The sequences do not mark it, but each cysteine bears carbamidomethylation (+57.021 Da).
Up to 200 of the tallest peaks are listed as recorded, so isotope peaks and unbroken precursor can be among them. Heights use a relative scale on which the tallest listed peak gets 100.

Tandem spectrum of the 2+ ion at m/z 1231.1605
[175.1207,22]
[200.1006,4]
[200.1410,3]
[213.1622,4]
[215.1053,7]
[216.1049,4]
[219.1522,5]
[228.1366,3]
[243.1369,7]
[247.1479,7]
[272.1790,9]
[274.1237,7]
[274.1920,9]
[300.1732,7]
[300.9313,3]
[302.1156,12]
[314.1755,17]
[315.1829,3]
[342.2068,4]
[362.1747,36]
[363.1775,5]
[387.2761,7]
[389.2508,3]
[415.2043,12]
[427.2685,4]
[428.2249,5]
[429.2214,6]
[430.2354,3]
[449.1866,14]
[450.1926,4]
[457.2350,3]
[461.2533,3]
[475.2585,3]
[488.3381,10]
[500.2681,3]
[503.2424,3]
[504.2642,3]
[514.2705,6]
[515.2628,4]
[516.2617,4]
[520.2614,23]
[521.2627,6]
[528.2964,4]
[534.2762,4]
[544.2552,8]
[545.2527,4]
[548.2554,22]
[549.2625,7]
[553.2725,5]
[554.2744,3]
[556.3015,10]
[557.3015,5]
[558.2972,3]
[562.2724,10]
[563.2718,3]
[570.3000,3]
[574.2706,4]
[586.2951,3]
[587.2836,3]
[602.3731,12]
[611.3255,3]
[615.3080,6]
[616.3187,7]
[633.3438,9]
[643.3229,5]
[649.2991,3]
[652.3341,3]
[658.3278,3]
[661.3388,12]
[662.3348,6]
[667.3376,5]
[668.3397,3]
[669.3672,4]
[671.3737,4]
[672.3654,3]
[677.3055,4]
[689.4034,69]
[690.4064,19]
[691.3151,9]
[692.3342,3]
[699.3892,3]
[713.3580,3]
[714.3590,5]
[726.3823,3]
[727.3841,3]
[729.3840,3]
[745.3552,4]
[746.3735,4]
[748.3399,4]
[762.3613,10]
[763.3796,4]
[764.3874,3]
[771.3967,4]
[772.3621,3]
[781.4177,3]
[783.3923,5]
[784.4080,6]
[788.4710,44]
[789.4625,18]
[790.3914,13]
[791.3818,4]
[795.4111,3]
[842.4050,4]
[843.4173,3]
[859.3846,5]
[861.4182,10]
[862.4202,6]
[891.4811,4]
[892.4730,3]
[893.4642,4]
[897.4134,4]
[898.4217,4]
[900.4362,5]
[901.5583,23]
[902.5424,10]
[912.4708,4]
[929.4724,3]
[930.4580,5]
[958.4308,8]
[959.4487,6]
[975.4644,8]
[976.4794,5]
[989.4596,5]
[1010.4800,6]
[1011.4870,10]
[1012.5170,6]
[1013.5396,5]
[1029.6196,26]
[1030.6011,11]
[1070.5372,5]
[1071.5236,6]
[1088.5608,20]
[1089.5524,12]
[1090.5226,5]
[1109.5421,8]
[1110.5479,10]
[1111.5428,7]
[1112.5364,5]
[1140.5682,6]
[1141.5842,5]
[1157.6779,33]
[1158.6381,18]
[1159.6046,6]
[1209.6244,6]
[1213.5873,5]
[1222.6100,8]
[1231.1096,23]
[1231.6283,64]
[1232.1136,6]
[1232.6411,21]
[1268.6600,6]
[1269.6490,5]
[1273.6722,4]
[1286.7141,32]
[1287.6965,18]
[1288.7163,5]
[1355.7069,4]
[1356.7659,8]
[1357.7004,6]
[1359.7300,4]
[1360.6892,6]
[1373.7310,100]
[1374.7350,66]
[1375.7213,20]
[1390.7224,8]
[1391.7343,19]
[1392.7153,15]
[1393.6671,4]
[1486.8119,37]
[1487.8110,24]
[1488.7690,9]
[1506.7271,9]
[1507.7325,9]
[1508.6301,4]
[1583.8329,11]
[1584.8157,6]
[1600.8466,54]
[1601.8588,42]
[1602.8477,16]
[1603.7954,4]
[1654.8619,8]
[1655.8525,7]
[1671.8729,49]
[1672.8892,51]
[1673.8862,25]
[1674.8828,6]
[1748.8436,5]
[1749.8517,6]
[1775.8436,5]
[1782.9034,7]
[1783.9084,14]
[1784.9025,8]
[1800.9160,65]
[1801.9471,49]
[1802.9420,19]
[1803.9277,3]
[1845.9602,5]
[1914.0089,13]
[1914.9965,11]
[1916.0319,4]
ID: VFDWIEANLSEQQIVSNTLVR
Confidence: confident, 99%
Mods: none | Intensity explained: 58% | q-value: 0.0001 | Protein: Eukaryotic translation initiation factor 4 gamma 1 (EIF4G1, Q04637) | Residues: 1460-1480 | Observed mass: 2460.306 Da
Peak labels: y1 175.1207, internal NL-CO 200.1410, internal IV 213.1622, a2 219.1522, internal NL 228.1366, internal IE 243.1369, b2 247.1479, internal WI-CO 272.1790, internal DW-CO 274.1237, y2 274.1920, internal WI 300.1732, internal DW 302.1156, internal IEA 314.1755, b3 362.1747, b3 isotope 363.1775, y3 387.2761, internal DWI 415.2043, internal FDW 449.1866, internal FDW isotope 450.1926, a4 520.2614, a4 isotope 521.2627, b4 548.2554, b4 isotope 549.2625, internal FDWI 562.2724, internal FDWI isotope 563.2718, y5 602.3731, a5 633.3438, b5-H2O 643.3229, b5 661.3388, y6-NH3 672.3654, y6 689.4034, y6 isotope 690.4064, b6-H2O 772.3621, y7 788.4710, b6 790.3914, b7 861.4182, b7 isotope 862.4202, y16-NH3^2+ 892.4730, y8 901.5583, b8-NH3 958.4308, b8 975.4644, y9 1029.6196, b9-H2O 1070.5372, b9-NH3 1071.5236, b9 1088.5608, y10 1157.6779, p-NH3^2+ 1222.6100, y11 1286.7141, y12 1373.7310, y12 isotope 1374.7350, y13 1486.8119, y13 isotope 1487.8110, y14-NH3 1583.8329, y14 1600.8466, y14 isotope 1601.8588, y15-NH3 1654.8619, y15-NH3 isotope 1655.8525, y15 1671.8729, y15 isotope 1672.8892, y15 2nd isotope 1673.8862, y15 3rd isotope 1674.8828, y16-H2O 1782.9034, y16-NH3 1783.9084, y16-NH3 isotope 1784.9025, y16 1800.9160, y17 1914.0089, y17 isotope 1914.9965

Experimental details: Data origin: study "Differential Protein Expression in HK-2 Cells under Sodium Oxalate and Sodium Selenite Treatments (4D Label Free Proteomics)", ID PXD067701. Sample: Homo sapiens. Sample conditions: strain: HK-2; material: cells; treatment: sodium oxalate. Cleavage enzyme: trypsin. Which instrument and fragmentation? Q Exactive and HCD.